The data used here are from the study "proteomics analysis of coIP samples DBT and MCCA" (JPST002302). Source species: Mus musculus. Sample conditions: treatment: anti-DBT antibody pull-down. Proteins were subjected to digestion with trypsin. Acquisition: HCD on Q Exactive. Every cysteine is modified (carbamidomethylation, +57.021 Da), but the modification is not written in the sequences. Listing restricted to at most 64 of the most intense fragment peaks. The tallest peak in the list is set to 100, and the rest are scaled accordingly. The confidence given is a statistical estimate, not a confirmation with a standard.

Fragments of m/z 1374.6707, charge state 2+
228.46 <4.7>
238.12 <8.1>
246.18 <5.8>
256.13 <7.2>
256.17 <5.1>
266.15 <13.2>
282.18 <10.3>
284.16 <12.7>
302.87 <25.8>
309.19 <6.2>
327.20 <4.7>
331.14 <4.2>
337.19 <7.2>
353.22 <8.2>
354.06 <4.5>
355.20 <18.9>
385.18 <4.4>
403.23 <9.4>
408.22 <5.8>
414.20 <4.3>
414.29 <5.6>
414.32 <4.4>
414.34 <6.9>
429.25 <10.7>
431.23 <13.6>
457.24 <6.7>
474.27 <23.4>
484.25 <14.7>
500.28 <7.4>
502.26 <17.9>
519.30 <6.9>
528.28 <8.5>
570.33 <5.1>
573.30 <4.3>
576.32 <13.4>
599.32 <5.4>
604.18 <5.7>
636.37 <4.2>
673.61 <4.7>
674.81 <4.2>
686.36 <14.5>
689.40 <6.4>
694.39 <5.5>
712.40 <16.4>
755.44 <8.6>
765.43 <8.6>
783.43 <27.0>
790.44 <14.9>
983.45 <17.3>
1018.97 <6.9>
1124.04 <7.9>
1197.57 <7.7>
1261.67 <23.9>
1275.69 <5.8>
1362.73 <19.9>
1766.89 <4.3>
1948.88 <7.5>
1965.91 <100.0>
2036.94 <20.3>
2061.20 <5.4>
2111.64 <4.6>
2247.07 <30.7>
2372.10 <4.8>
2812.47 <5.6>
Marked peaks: nothing assigned
Hits: unassigned